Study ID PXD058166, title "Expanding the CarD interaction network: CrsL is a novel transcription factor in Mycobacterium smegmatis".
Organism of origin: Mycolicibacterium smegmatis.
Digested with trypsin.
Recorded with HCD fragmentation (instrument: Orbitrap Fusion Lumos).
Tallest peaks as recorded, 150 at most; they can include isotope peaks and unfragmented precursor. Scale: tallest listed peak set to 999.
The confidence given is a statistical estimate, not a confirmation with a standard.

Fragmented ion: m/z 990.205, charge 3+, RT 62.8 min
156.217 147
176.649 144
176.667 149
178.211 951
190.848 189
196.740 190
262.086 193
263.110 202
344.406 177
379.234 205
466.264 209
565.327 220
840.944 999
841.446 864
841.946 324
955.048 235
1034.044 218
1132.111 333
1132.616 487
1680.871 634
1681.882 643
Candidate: FTSAVSLPVSVTVPPEDTDKAALAALGVGR
How sure: 60%
Explained peaks:
y(17)^2+	840.944
y(17)^2+ isotope	841.446
y(17)^2+ 2nd isotope	841.946
y(21)^2+	1034.044
y(23)^2+	1132.111
y(23)^2+ isotope	1132.616
y(17)	1680.871
y(17) isotope	1681.882